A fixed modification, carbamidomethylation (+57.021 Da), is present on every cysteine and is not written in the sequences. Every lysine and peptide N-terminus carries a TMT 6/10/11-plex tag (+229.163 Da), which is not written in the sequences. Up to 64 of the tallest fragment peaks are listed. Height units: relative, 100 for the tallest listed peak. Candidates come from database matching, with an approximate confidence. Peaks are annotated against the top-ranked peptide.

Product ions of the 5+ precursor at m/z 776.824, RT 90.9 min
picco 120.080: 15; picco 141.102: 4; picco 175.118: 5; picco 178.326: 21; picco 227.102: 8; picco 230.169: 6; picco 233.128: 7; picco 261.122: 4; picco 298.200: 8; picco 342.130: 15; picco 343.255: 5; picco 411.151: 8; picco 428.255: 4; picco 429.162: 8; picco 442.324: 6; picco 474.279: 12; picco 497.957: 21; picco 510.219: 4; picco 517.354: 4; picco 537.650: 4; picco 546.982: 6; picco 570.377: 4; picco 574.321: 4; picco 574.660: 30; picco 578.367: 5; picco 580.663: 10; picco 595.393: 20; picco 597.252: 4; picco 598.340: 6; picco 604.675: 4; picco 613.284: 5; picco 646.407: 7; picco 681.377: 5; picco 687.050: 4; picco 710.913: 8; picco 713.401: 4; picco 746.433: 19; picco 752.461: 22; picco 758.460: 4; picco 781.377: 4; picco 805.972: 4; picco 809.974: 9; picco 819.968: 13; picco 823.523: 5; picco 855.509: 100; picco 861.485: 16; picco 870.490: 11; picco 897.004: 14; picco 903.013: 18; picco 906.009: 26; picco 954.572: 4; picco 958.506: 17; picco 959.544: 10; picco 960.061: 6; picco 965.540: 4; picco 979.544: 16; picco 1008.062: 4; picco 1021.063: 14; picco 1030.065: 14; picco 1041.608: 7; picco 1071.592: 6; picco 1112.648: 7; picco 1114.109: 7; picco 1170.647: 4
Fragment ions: 175.118 (y1 +R); 595.393 (y5); 298.200 (y5^2); 758.460 (y6 +Y); 855.509 (y7 +P); 428.255 (y7^2); 954.572 (y8 +V); 1041.608 (y9 +S); 1112.648 (y10 +A); 343.255 (b1 +L); 442.324 (b2 +V); 517.354 (b5^2 +PKH); 710.913 (b8^2 +EEE); 474.279 (b8^3); 746.433 (b9^2 +A); 497.957 (b9^3); 819.968 (b10^2 +F); 546.982 (b10^3); 870.490 (b11^2 +T); 580.663 (b11^3); 906.009 (b12^2 +A); 979.544 (b13^2 +F); 1030.065 (b14^2 +T); 687.050 (b14^3); 1114.109 (b16^2 +PA); 578.367 (y5-NH3); 861.485 (b11-H2O^2); 897.004 (b12-H2O^2); 1021.063 (b14-H2O^2); 227.102 (internal PE); 233.128 (internal PY-CO); 261.122 (internal PY); 342.130 (internal PED); 429.162 (internal PEDS); 510.219 (internal PAPED); 597.252 (internal PAPEDS); 613.284 (internal PEDSLA); 120.080 (immonium F); 230.169 (tag ion)
Potential peptides:
1) LVPKHEEEAFTAFTPAPEDSLASVPYPPLLR | 99%
PTMs: only the fixed ones; Formula: C175[13C]8H281N39[15N]2O51; Theoretical neutral mass: 3879.0864 Da; Share of listed intensity explained: 69%; Backbone bonds with an ion: 18 of 30; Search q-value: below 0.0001; From protein: Small ribosomal subunit protein mS34 (MRPS34, P82930); Precursor neutral mass: 3879.084 Da

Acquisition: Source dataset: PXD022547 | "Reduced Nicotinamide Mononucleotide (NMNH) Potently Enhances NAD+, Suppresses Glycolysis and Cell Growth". Sample organism: Homo sapiens. Proteins extracted in 8 M urea, reduced, alkylated, trypsin digested 14 h, TMT sixplex labelled, pooled, desalted, HPLC fractionated; nano-LC-MS/MS on Orbitrap Fusion Lumos in data-dependent acquisition. Sample conditions: material: cultured cells. The proteins were cleaved with trypsin. Instrument and fragmentation method: Orbitrap Fusion Lumos, HCD.